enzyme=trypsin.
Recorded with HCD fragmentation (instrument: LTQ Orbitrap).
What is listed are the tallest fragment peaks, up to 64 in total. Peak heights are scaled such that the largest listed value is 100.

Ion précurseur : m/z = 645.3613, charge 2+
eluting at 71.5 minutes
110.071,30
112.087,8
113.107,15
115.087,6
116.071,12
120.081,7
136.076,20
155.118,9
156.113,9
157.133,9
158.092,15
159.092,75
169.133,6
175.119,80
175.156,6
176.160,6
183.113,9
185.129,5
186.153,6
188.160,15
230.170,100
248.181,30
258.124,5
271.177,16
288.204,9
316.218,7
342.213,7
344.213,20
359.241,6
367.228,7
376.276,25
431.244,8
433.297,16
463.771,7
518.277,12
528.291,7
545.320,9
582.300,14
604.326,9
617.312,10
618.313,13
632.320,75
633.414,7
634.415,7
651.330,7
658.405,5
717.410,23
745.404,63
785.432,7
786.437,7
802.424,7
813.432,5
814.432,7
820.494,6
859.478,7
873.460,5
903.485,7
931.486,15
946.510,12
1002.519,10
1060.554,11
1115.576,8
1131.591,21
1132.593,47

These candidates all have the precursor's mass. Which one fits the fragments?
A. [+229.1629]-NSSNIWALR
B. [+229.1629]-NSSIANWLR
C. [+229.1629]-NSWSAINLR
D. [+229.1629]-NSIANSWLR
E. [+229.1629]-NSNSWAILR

Pick A, [+229.1629]-NSSNIWALR. Tally of matched b and y ions: 14 for A, 8 for B, 7 for C, 7 for D and 9 for E.

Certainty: firm, 99%
Assigned peaks: 112.087: immonium R-NH3, 157.133: AL-CO internal, 158.092: y1-NH3, 159.092: immonium W, 175.119: y1, 185.129: AL internal, 230.170: intact tag, 258.124: WA internal, 271.177: y2-NH3, 288.204: y2, 316.218: a1, 342.213: y3-NH3, 344.213: b1, 359.241: y3, 431.244: b2, 518.277: b3, 528.291: y4-NH3, 545.320: y4, 604.326: a4, 632.320: b4, 658.405: y5, 717.410: a5, 745.404: b5, 859.478: y7, 903.485: a6, 931.486: b6, 946.510: y8, 1002.519: b7